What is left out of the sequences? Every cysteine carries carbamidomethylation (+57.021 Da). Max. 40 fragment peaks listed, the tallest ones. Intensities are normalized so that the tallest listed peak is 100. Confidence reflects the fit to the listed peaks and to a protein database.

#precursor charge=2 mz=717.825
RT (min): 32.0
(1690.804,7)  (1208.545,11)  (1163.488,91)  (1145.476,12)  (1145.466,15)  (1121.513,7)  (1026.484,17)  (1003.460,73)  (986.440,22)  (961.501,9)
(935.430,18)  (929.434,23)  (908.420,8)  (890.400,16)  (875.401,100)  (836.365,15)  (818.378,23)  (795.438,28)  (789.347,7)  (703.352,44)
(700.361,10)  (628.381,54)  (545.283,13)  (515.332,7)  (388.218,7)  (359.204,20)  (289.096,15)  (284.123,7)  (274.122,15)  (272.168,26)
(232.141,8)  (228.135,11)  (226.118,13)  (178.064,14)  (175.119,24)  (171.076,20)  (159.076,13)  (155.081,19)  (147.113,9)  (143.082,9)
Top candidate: SAICQGDGTWSPR (99%)
Molecular formula: C59H91N19O21S | Calculated monoisotopic mass: 1433.6358 Da | Explained intensity: 59% | Cleavages seen: 9 of 12 | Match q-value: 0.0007 | Protein: C4b-binding protein alpha chain (C4BPA, P04003) | Position in protein: 406-418 | Taxon: Homo sapiens | Neutral mass: 1433.635 Da | Termini: one end was not made by the enzyme | Order taken from the database: S1-A2, I3-C4, G8-T9
Marked peaks: [(159.08, "b2"), (175.12, "y1"), (272.17, "y2"), (274.12, "IC internal"), (289.10, "CQ internal"), (359.20, "y3"), (545.28, "y4"), (703.35, "y6"), (818.38, "y7"), (875.40, "y8"), (986.44, "y9-NH3"), (1003.46, "y9"), (1145.47, "b11-H2O"), (1145.48, "y10-H2O"), (1163.49, "b11")]

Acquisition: Material from Homo sapiens was analysed. Sample conditions: material: laser-microdissected glomeruli (FFPE kidney biopsy); clinical group: dense deposit disease. The proteins had been digested by trypsin.